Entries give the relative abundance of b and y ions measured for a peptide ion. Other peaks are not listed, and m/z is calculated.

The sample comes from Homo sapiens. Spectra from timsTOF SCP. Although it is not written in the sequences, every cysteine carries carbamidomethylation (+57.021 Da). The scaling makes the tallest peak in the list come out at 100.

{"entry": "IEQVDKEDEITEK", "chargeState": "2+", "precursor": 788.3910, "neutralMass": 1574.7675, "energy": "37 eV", "peakList": {"243.134": [85, "b2"], "276.155": [90, "y2"], "377.203": [41, "y3"], "470.261": [49, "b4"], "490.287": [100, "y4"], "863.399": [64, "y7"], "957.452": [43, "b8"], "991.494": [88, "y8"], "1205.590": [45, "y10"], "1429.669": [81, "b12"]}}

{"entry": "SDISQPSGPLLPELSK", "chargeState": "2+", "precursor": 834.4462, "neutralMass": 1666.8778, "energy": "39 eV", "peakList": {"316.150": [38, "b3"], "403.182": [46, "b4"], "531.241": [49, "b5"], "573.324": [100, "y5"], "628.294": [32, "b6"], "686.408": [50, "y6"], "715.326": [26, "b7"], "799.492": [47, "y7"], "896.545": [27, "y8"], "953.567": [29, "y9"], "1095.568": [48, "b11"], "1137.651": [70, "y11"]}}

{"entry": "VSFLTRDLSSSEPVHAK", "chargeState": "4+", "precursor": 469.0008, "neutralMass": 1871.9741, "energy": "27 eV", "peakList": {"276.169": [37, "y5^2+"], "334.176": [31, "b3"], "355.209": [57, "y3"], "427.722": [55, "y8^2+"], "454.277": [22, "y4"], "551.330": [77, "y5"], "661.833": [45, "b12^2+"], "663.344": [31, "y12^2+"], "680.373": [44, "y6"], "713.868": [31, "y13^2+"], "767.405": [25, "y7"], "770.410": [100, "y14^2+"], "819.436": [16, "b7"], "843.944": [39, "y15^2+"], "854.437": [27, "y8"], "941.469": [9, "y9"], "1169.580": [19, "y11"]}}

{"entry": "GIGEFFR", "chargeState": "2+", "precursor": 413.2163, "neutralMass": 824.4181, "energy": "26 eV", "peakList": {"228.134": [57, "b3"], "322.187": [57, "y2"], "469.256": [53, "y3"], "598.298": [72, "y4"], "655.320": [100, "y5"]}}

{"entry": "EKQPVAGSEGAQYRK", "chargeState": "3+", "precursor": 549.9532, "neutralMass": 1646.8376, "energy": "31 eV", "peakList": {"258.145": [54, "b2"], "333.190": [54, "y5^2+"], "361.701": [47, "y6^2+"], "386.203": [100, "b3"], "399.211": [28, "b8^2+"], "466.277": [34, "y3"], "498.249": [52, "y9^2+"], "533.767": [74, "y10^2+"], "582.325": [30, "b5"], "583.302": [50, "y11^2+"], "594.336": [44, "y4"], "631.828": [58, "y12^2+"], "665.373": [55, "y5"], "695.857": [50, "y13^2+"], "710.383": [30, "b7"], "722.394": [49, "y6"], "797.415": [44, "b8"], "851.437": [26, "y7"], "926.458": [45, "b9"], "938.469": [25, "y8"], "995.490": [36, "y9"], "1066.528": [21, "y10"]}}

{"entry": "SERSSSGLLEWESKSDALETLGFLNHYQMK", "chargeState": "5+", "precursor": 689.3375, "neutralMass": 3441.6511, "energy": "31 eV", "peakList": {"278.153": [32, "y2"], "402.696": [39, "b8^2+"], "460.215": [36, "b4"], "467.234": [14, "y7^2+"], "540.768": [33, "y8^2+"], "547.247": [14, "b5"], "569.275": [15, "y4"], "569.279": [100, "y9^2+"], "616.799": [21, "b11^2+"], "625.821": [35, "y10^2+"], "634.279": [30, "b6"], "676.345": [47, "y11^2+"], "681.320": [22, "b12^2+"], "691.301": [27, "b7"], "706.334": [10, "y5"], "740.866": [22, "y12^2+"], "797.408": [16, "y13^2+"], "804.385": [29, "b8"], "820.377": [19, "y6"], "889.913": [19, "b16^2+"], "917.469": [14, "b9"], "925.432": [29, "b17^2+"], "1046.495": [9, "b19^2+"], "1046.511": [23, "b10"]}}

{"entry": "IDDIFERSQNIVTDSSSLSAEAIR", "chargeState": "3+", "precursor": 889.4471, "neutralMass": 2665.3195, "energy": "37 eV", "peakList": {"467.254": [100, "y9^2+"], "559.320": [55, "y5"], "604.298": [26, "b5"], "609.791": [55, "b10^2+"], "646.352": [32, "y6"], "666.333": [70, "b11^2+"], "715.867": [67, "b12^2+"], "759.436": [56, "y7"], "823.905": [73, "b14^2+"], "846.468": [60, "y8"], "889.450": [58, "y17^2+"], "933.500": [57, "y9"], "954.453": [14, "b17^2+"], "1054.511": [51, "b19^2+"], "1236.607": [45, "y12"]}}

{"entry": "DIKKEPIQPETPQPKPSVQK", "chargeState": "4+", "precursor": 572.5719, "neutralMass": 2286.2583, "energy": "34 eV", "peakList": {"356.205": [51, "b6^2+"], "461.272": [28, "y4"], "476.777": [51, "b8^2+"], "485.308": [24, "b4"], "504.795": [48, "y9^2+"], "555.319": [36, "y10^2+"], "558.325": [100, "y5"], "614.351": [22, "b5"], "640.348": [51, "b11^2+"], "668.367": [67, "y12^2+"], "686.420": [20, "y6"], "711.404": [9, "b6"], "783.472": [45, "y7"], "824.488": [35, "b7"], "1008.584": [40, "y9"], "1109.631": [9, "y10"]}}

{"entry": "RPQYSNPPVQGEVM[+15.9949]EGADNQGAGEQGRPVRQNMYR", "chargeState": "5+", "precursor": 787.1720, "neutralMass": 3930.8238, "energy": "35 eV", "peakList": {"373.683": [26, "b6^2+"], "382.220": [35, "b3"], "422.209": [39, "b7^2+"], "470.735": [25, "b8^2+"], "520.270": [19, "b9^2+"], "532.277": [28, "y8^2+"], "545.283": [25, "b4"], "583.266": [16, "y4"], "584.299": [33, "b10^2+"], "610.327": [22, "y9^2+"], "612.810": [23, "b11^2+"], "632.315": [31, "b5"], "677.331": [48, "b12^2+"], "702.867": [28, "y11^2+"], "711.324": [14, "y5"], "726.865": [28, "b13^2+"], "746.358": [100, "b6"], "800.383": [14, "b14^2+"], "843.411": [19, "b7"], "859.929": [25, "y15^2+"], "980.980": [14, "y17^2+"], "1039.532": [24, "b9"], "1167.591": [14, "b10"], "1353.655": [14, "b12"], "1452.723": [20, "b13"]}}

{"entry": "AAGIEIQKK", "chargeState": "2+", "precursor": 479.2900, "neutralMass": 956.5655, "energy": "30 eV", "peakList": {"275.208": [24, "y2"], "403.266": [45, "y3"], "516.350": [91, "y4"], "645.393": [60, "y5"], "815.499": [100, "y7"], "886.536": [12, "y8"]}}

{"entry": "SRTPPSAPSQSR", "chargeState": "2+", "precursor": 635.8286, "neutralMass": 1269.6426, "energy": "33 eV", "peakList": {"345.188": [100, "b3"], "442.241": [86, "b4"], "626.326": [96, "b6"], "697.363": [97, "b7"], "926.469": [63, "y9"]}}